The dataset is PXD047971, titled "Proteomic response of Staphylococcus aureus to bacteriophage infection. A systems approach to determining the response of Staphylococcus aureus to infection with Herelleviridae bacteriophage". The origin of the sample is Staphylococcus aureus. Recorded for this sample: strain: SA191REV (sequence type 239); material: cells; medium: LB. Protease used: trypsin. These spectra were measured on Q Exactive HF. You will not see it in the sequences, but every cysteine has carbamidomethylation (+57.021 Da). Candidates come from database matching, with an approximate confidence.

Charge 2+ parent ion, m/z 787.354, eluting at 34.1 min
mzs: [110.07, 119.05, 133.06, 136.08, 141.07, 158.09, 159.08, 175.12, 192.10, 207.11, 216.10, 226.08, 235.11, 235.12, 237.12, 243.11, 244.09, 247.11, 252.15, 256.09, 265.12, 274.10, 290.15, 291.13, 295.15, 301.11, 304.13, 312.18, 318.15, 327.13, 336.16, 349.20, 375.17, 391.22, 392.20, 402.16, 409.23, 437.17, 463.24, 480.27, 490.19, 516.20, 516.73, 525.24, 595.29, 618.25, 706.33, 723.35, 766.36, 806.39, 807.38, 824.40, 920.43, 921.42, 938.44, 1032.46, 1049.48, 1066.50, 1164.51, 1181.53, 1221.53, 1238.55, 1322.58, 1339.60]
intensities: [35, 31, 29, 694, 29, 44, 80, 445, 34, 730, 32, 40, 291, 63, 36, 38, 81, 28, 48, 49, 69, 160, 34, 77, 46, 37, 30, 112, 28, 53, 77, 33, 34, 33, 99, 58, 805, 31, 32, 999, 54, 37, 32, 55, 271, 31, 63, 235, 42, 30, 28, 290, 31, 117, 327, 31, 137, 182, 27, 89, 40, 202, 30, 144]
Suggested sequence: AYTGDQNTQDAPHR
Estimated confidence: 0.99
Molecular formula: C64H96N22O25
Monoisotopic mass: 1572.6917 Da
Backbone bonds with an ion: 12 of 13
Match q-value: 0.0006
Specificity: one end was not made by the enzyme
What each peak is: 175.12 [y1], 312.18 [y2], 409.23 [y3], 480.27 [y4], 595.29 [y5], 723.35 [y6], 824.40 [y7], 938.44 [y8], 1066.50 [y9], 1181.53 [y10], 1238.55 [y11], 1339.60 [y12], 235.11 [b2], 336.16 [b3], 158.09 [y1-NH3], 295.15 [y2-NH3], 391.22 [y3-H2O], 392.20 [y3-NH3], 463.24 [y4-NH3], 706.33 [y6-NH3], 806.39 [y7-H2O], 807.38 [y7-NH3], 920.43 [y8-H2O], 921.42 [y8-NH3], 1049.48 [y9-NH3], 525.24 [y9-NH3(2+)], 1164.51 [y10-NH3], 1221.53 [y11-NH3], 1322.58 [y12-NH3], 318.15 [b3-H2O], 375.17 [b4-H2O], 490.19 [b5-H2O], 618.25 [b6-H2O], 207.11 [a2], 141.07 [int. TG-H2O], 159.08 [int. TG], 216.10 [int. NT], 235.12 [int. PH], 237.12 [int. YT-CO], 243.11 [int. QN], 244.09 [int. DQ], 247.11 [int. YT-H2O], 256.09 [int. TGD-H2O], 265.12 [int. YT], 274.10 [int. TGD], 301.11 [int. GDQ], 402.16 [int. TGDQ], 437.17 [int. YTGD], 110.07 [imm H], 136.08 [imm Y]